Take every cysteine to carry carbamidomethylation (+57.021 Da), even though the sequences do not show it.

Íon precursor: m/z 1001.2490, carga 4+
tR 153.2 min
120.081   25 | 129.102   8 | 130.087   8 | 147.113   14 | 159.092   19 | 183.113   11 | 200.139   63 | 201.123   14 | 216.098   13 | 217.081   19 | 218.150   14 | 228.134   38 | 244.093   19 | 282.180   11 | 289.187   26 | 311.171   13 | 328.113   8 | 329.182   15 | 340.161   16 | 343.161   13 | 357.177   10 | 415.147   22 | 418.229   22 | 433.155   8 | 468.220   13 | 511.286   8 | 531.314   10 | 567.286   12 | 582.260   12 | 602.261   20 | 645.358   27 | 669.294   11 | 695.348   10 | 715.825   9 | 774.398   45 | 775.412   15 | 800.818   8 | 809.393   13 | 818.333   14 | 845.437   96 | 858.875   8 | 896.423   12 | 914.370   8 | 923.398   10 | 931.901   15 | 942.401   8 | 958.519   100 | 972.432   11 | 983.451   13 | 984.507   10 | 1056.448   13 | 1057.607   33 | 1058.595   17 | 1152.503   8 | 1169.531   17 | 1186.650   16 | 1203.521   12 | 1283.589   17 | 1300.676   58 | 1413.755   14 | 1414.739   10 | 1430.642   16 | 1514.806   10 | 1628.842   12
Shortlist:
1. NLPGGQQNSSWNFSEDTVVSILNTINEVIAENLEAAK [almost certain]
PTMs: none | Formula: C173H273N47O62 | Theoretical neutral mass: 4000.9654 Da | Precursor error: +0.4 ppm | Matched intensity: 73% | Bonds covered: 21 of 36 | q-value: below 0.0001 | Observed mass: 4000.967 Da | Order taken from the database: N1-L2, P3-Q6, N12-F13, S14-L22, N26-V28
Marked peaks: 120.081: immonium F | 129.102: y1-H2O | 130.087: y1-NH3 | 147.113: y1 | 159.092: immonium W | 200.139: a2 | 201.123: y2-NH3 | 216.098: NT internal | 217.081: SE internal | 218.150: y2 | 228.134: b2 | 244.093: NE internal | 289.187: y3 | 311.171: LNT-H2O internal | 329.182: LNT internal | 340.161: PGGQ internal | 343.161: NEV internal | 357.177: INE internal | 418.229: y4 | 433.155: SEDT internal | 468.220: PGGQQ internal | 531.314: y5 | 567.286: b6 | 582.260: PGGQQN internal | 645.358: y6 | 695.348: b7 | 774.398: y7 | 809.393: b8 | 845.437: y8 | 896.423: b9 | 958.519: y9 | 983.451: b10 | 1152.503: b11-NH3 | 1169.531: b11 | 1300.676: y12 | 1413.755: y13 | 1430.642: b13 | 1514.806: y14 | 1628.842: y15

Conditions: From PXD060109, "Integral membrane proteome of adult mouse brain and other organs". Source species: Mus musculus. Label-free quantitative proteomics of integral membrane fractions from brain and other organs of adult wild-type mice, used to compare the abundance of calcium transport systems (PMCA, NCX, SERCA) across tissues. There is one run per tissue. Cleavage enzyme: trypsin.